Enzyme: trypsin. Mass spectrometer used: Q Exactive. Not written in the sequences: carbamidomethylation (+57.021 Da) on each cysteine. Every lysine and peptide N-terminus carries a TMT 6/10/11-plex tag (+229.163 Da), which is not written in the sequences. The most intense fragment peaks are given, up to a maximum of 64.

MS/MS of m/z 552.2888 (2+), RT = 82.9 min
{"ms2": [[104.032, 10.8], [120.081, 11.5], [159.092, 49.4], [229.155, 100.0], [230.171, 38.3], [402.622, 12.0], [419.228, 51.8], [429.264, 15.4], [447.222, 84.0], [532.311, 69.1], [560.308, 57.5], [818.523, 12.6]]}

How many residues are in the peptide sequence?
The peptide is 7 residues long.

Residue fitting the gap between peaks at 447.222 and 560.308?
The residue mass of leucine or isoleucine (L/I) is 113.084, which matches the gap of 113.086.

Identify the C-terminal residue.
Leucine or isoleucine (L/I).

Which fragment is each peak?
229.16,y2 +PL
447.22,b2 +GC
560.31,b3 +I
419.23,a2
532.31,a3
159.09,imm W
230.17,intact tag

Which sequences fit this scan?
GCIWEPL
Estimated confidence: 0.85
Next best: something else (0.15)

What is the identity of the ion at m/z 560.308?
m/z 560.308: b3, the first 3 residues (GCI), charge 1+.

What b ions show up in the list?
b2 and b3.